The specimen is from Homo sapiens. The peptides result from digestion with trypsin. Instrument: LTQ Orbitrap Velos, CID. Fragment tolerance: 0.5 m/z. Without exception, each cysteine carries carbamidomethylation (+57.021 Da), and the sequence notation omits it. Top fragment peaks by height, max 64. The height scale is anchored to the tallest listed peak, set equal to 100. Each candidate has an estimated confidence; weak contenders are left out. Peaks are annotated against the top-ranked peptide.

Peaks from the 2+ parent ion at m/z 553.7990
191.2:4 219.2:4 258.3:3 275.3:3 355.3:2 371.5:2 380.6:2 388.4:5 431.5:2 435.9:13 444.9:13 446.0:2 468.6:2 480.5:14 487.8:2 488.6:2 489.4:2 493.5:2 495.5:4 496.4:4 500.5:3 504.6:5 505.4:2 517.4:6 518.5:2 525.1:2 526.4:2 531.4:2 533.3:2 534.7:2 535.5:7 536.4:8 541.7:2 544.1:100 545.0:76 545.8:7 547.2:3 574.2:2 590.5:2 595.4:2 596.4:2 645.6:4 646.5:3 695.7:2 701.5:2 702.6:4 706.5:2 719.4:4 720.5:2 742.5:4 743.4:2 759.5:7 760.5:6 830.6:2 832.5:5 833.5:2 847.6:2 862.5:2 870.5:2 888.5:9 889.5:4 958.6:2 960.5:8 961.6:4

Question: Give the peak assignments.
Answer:
480.5  y_8 2+
444.9  y_7 2+
435.9  y_7-H2O 2+
888.5  y_7
960.5  b_8
759.5  y_6
517.4  y_4
388.4  y_3
832.5  b_7
719.4  b_6
742.5  y_6-NH3
961.6  b_8 isotope
889.5  y_7 isotope
645.6  y_5
219.2  b_2
191.2  a_2
275.3  y_2
258.3  y_2-NH3
870.5  y_7-H2O
833.5  b_7 isotope
743.4  y_6-NH3 isotope
720.5  b_6 isotope
518.5  y_4 isotope

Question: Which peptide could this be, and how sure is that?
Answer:
* FAENKEIQK (99%)